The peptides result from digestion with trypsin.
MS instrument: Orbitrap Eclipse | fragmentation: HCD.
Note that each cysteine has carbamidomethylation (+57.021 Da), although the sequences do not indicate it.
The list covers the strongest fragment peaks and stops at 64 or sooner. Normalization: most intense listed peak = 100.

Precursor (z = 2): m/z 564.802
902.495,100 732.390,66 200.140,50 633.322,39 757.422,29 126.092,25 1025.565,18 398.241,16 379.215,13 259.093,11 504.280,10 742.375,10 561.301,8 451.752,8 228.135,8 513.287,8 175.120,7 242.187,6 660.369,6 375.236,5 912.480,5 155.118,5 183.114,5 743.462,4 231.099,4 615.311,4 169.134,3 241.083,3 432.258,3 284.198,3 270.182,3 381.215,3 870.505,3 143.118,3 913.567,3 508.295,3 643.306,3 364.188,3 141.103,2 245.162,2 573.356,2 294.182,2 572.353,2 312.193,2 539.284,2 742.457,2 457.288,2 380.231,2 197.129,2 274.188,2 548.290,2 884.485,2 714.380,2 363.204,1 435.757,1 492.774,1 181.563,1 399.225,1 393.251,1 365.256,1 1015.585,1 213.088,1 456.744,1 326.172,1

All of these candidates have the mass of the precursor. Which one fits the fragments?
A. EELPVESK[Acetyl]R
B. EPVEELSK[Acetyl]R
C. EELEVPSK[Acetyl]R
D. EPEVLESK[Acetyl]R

Choose A, EELPVESK[Acetyl]R. Counting the matched b and y ions gives 9 for A, 5 for B, 7 for C and 5 for D.

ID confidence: very high, 99%
Fragment assignments:
Imm-K(ac)-NH3: 126.092
Imm-K(ac): 143.118
y1: 175.120
a2: 231.099
b2-H2O: 241.083
b2: 259.093
y6^2: 379.215
y3: 432.258
y7^2: 435.757
y4: 561.301
y5: 660.369
y6: 757.422
y7: 870.505